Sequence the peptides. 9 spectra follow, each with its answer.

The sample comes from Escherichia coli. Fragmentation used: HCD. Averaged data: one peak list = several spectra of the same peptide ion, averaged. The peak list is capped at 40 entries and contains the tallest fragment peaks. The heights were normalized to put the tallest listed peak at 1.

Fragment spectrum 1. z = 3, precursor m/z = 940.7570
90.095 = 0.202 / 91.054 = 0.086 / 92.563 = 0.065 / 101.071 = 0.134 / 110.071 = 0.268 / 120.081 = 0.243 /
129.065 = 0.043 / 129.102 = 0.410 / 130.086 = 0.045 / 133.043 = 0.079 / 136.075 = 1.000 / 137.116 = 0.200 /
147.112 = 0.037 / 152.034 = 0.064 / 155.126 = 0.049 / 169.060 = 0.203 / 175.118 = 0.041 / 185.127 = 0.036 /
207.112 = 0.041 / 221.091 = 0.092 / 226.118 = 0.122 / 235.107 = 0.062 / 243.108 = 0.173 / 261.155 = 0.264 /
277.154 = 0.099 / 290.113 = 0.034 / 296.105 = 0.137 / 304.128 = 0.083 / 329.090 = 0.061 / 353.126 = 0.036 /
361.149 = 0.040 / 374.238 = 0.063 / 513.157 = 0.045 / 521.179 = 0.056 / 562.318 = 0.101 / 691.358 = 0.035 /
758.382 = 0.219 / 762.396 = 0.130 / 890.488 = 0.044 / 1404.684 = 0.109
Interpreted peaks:
ion	m/z
y1	147.112
y2	261.155
y3	374.238
y5	562.318
y6	691.358
y7	762.396
y8	890.488
y13	1404.684
b3	243.108
y1-H2O	129.102
y1-NH3	130.086
b2-NH3	169.060
internal-AG	129.065
internal-YA-CO	207.112
internal-YA	235.107
internal-YL	277.154
immonium Q	101.071
immonium C(cam)	133.043
immonium Y	136.075
Proposed sequence: GQGC[Carbamidomethyl]YASAGGCYLQGNDDLKAETSINK
Confidence: probable
Modifications: carbamidomethylation on C4
Calculated mass: 2819.2491 Da
Order not shown by the fragments: G1-G3, C4-Q14, G15-L19, T23-S24

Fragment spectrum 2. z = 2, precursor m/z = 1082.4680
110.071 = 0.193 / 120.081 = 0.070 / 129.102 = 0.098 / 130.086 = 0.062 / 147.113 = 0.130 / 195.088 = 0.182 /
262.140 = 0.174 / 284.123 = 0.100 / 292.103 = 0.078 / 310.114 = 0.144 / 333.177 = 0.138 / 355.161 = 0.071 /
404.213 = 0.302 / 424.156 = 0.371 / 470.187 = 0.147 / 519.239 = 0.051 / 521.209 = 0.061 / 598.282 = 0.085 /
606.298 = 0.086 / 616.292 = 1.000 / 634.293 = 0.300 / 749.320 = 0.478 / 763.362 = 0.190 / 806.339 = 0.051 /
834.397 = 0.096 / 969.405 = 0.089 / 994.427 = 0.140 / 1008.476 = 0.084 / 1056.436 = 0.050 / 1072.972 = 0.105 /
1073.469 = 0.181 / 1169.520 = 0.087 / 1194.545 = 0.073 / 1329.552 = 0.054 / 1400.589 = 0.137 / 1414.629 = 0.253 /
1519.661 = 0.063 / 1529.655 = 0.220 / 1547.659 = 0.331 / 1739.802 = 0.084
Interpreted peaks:
ion	m/z
y1	147.113
y2	262.140
y3	333.177
y4	404.213
y5	519.239
y6	616.292
y7	763.362
y8	834.397
y9	994.427
y11	1194.545
y13	1414.629
y14	1529.655
y16	1739.802
b2	195.088
b3	310.114
y1-H2O	129.102
y1-NH3	130.086
y6-H2O	598.282
b3-H2O	292.103
parent-H2O++	1073.469
internal-PDA	284.123
internal-PDAA	355.161
internal-PDAAD	470.187
immonium H	110.071
immonium F	120.081
Proposed sequence: HGDN[Deamidated]PLN[Deamidated]GYSIC[Carbamidomethyl]AFPDAADK
Confidence: secure
Modifications: deamidation on N4, deamidation on N7 and carbamidomethylation on C12
Calculated mass: 2162.9215 Da
Order not shown by the fragments: H1-G2, P5-L6, G8-Y9, S10-I11

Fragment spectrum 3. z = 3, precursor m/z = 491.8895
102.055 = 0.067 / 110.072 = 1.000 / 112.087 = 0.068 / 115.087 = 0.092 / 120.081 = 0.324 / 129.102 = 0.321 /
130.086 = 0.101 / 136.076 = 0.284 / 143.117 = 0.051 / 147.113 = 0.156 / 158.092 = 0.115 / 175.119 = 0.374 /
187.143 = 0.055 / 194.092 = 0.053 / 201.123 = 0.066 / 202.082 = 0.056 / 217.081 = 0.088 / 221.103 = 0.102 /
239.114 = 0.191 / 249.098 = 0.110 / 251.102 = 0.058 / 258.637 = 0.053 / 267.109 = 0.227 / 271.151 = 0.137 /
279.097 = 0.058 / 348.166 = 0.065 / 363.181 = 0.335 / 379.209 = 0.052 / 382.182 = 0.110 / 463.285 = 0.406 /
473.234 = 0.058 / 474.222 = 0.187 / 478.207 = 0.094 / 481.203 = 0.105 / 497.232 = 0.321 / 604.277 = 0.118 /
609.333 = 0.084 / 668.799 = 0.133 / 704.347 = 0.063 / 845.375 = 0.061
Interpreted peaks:
ion	m/z
y1	175.119
y3	363.181
y4	478.207
y8++	497.232
y10++	604.277
y11++	668.799
b2	267.109
b4	481.203
y1-NH3	158.092
b2-H2O	249.098
b3-H2O	348.166
a2	239.114
immonium E	102.055
immonium H	110.072
immonium R-NH3	112.087
immonium F	120.081
Proposed sequence: HEVDFPRDN[Deamidated]GMR
Confidence: secure
Modifications: deamidation on N9
Calculated mass: 1472.6467 Da
Order not shown by the fragments: V3-D4, F5-D8, G10-M11

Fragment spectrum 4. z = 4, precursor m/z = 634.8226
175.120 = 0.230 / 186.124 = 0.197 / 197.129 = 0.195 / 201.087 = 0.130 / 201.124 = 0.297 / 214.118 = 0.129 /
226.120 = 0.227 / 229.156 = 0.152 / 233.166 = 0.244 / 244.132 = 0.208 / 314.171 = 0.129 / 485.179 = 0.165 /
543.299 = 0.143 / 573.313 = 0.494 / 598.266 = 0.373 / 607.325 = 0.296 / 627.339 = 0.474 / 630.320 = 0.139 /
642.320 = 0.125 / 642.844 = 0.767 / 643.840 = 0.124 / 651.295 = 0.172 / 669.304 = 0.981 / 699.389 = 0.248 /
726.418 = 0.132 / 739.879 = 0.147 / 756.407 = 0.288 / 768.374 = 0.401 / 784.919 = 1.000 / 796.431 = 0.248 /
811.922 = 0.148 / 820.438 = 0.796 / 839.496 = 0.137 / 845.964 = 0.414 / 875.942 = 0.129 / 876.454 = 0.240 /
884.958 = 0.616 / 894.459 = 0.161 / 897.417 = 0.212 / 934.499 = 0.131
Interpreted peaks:
ion	m/z
y1	175.120
y5	573.313
y10++	543.299
y11++	607.325
y12++	642.844
y13++	699.389
y14++	756.407
y15++	784.919
y16++	820.438
y17++	884.958
y18++	934.499
b4	485.179
b5	598.266
b6	669.304
b7	768.374
b8	897.417
y16-NH3++	811.922
y17-NH3++	876.454
b6-H2O	651.295
parent-H2O++++	630.320
internal-NV-CO	186.124
internal-EA	201.087
internal-NV	214.118
Proposed sequence: HTMDIAVEAGNLAQAIGRN[Deamidated]GQNVR
Confidence: secure
Modifications: deamidation on N19
Calculated mass: 2535.2612 Da
Order not shown by the fragments: H1-D4, A15-N19, G20-V23

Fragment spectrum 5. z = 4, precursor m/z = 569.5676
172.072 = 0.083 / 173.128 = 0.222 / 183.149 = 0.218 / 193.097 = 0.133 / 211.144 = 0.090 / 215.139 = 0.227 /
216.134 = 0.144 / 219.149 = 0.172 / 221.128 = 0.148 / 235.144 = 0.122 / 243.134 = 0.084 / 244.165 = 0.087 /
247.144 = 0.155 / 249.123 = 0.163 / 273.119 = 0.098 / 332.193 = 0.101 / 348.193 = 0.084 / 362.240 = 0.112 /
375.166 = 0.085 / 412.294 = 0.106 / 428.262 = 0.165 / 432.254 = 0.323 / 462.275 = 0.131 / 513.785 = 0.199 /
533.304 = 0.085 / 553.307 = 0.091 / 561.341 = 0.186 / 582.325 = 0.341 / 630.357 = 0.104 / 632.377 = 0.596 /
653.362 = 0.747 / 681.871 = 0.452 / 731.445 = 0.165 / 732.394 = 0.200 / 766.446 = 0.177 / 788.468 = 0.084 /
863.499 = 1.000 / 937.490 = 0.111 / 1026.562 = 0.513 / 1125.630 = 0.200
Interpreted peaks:
ion	m/z
y3	362.240
y5	582.325
y6	653.362
y7	766.446
y8	863.499
y8++	432.254
y9	1026.562
y9++	513.785
y10	1125.630
b4	462.275
b5	561.341
b6	632.377
b7	731.445
b8	788.468
a2	193.097
internal-GN	172.072
internal-PI-CO	183.149
internal-PI	211.144
internal-SK	216.134
internal-FV-CO	219.149
internal-TF-CO	221.128
internal-FV	247.144
internal-TF	249.123
internal-GNT	273.119
internal-TFV	348.193
internal-KLVA	412.294
Proposed sequence: GYKLVAVGNTFVYPIAGYSKK
Confidence: secure
Modifications: none
Calculated mass: 2274.2412 Da
Order not shown by the fragments: G1-L4, N9-F11, G17-Y18, S19-K21

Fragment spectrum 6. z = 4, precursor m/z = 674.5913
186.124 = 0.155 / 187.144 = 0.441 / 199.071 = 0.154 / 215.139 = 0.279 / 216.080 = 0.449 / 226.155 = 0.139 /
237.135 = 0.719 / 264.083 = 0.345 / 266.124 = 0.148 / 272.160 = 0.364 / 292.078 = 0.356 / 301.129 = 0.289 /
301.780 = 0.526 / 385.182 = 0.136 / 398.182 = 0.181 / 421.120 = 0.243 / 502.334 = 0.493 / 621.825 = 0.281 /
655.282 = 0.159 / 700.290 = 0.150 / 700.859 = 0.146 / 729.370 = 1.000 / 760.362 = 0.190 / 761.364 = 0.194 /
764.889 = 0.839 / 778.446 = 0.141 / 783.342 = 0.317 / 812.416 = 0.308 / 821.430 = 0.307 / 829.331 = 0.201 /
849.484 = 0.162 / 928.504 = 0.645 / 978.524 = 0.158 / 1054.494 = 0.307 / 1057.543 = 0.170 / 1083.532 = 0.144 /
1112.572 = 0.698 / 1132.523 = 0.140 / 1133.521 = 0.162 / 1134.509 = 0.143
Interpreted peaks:
ion	m/z
y4	502.334
y10++	621.825
y12++	700.859
y13++	729.370
y14++	764.889
y15++	821.430
b3	272.160
b9	1054.494
y3-H2O++	186.124
internal-PYH	398.182
internal-PYHQE	655.282
internal-PYHQEQ	783.342
Proposed sequence: GLTPYHQEQLAGGTPEENRDILTR
Confidence: probable
Modifications: none
Calculated mass: 2694.3362 Da
Order not shown by the fragments: G1-T3, P4-Q9, G13-T14, P15-D20, I21-R24

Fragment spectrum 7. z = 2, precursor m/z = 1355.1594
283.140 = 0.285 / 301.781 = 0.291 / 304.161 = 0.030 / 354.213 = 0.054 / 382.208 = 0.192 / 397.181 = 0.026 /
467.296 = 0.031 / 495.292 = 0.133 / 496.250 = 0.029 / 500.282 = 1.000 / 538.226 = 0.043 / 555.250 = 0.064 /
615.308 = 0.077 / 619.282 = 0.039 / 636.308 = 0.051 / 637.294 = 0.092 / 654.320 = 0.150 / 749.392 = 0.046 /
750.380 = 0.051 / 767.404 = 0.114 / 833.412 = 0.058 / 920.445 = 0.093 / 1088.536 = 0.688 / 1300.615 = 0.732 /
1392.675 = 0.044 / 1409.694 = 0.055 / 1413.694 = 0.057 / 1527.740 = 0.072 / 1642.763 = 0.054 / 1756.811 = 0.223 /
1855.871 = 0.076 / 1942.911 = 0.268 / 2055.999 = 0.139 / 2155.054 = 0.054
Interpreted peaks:
ion	m/z
y2	304.161
y4	500.282
y5	615.308
y7	833.412
y8	920.445
y10	1088.536
y12	1300.615
y13	1413.694
y14	1527.740
y15	1642.763
y16	1756.811
y17	1855.871
y18	1942.911
y19	2055.999
y20	2155.054
b6	555.250
b7	654.320
b8	767.404
b14	1409.694
b6-NH3	538.226
b7-H2O	636.308
b7-NH3	637.294
b8-H2O	749.392
b8-NH3	750.380
b14-NH3	1392.675
internal-PGQ	283.140
internal-PGQV	382.208
internal-NPGQ	397.181
internal-PGQVI	495.292
Proposed sequence: GTNPGQVISVNDNIPDPASFADPVER
Confidence: secure
Modifications: none
Calculated mass: 2708.3042 Da
Order not shown by the fragments: G1-Q6, P15-D16, P17-A18, F20-A21, P23-V24, E25-R26

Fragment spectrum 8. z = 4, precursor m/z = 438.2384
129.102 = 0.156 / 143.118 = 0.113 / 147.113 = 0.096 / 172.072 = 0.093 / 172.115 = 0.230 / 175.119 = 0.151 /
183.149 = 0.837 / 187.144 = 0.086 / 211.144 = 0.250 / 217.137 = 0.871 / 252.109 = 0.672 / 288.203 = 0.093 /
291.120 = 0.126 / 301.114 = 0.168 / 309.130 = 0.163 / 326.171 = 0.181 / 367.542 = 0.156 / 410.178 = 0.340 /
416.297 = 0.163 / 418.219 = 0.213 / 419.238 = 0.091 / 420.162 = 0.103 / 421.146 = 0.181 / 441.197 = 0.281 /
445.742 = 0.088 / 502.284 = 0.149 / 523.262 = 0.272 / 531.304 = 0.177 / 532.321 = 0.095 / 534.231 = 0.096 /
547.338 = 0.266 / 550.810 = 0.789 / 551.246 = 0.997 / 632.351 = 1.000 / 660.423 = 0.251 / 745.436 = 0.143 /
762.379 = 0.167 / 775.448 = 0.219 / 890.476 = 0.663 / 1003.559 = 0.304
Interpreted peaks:
ion	m/z
y1	147.113
y3	416.297
y4	547.338
y5	660.423
y6	775.448
y7	890.476
y7++	445.742
y8	1003.559
y8++	502.284
y9++	550.810
y9+++	367.542
b2	252.109
b3	309.130
y1-H2O	129.102
b3-H2O	291.120
b4-H2O	420.162
b4-NH3	421.146
b5-NH3	534.231
internal-NG	172.072
internal-PL-CO	183.149
internal-PL	211.144
internal-NGE	301.114
internal-PLD	326.171
internal-PLDD	441.197
Proposed sequence: HNGEIVPLDDIMLRK
Confidence: secure
Modifications: none
Calculated mass: 1748.9243 Da
Order not shown by the fragments: H1-N2, E4-V6, L13-R14

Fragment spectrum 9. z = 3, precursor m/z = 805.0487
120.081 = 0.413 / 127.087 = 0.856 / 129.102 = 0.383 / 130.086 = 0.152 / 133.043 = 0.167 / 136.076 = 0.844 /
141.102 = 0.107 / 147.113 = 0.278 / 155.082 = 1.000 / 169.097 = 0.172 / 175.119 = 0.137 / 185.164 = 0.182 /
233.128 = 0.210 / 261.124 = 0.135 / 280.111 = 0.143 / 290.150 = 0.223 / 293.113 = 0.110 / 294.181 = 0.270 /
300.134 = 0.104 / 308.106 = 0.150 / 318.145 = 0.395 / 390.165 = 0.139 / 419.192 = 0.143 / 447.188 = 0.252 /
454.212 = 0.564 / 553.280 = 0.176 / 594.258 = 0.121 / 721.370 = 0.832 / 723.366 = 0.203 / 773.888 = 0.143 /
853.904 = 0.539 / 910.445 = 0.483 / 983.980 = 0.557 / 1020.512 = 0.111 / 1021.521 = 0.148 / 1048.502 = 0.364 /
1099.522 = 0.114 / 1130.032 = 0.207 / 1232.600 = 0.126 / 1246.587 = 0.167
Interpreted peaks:
ion	m/z
y1	147.113
y2	294.181
y3	454.212
y4	553.280
y6	721.370
y9	1020.512
y11	1232.600
y13++	723.366
y14++	773.888
y15++	853.904
y16++	910.445
y17++	983.980
y18++	1048.502
y19++	1130.032
b2	155.082
b3	318.145
b4	447.188
b5	594.258
y1-H2O	129.102
y1-NH3	130.086
b3-H2O	300.134
a2	127.087
a3	290.150
a4	419.192
internal-PA-CO	141.102
internal-PA	169.097
internal-PY-CO	233.128
internal-PY	261.124
internal-C[Carbamidomethyl]F-CO	280.111
internal-YE	293.113
internal-C[Carbamidomethyl]F	308.106
internal-PYE	390.165
immonium F	120.081
immonium C(cam)	133.043
immonium Y	136.076
Proposed sequence: GPYEFIC[Carbamidomethyl]TGRPDEGIPAVC[Carbamidomethyl]FK
Confidence: secure
Modifications: carbamidomethylation on C7 and carbamidomethylation on C19
Calculated mass: 2412.1242 Da
Order not shown by the fragments: G1-P2, G9-R10, P11-D12, E13-I15, P16-A17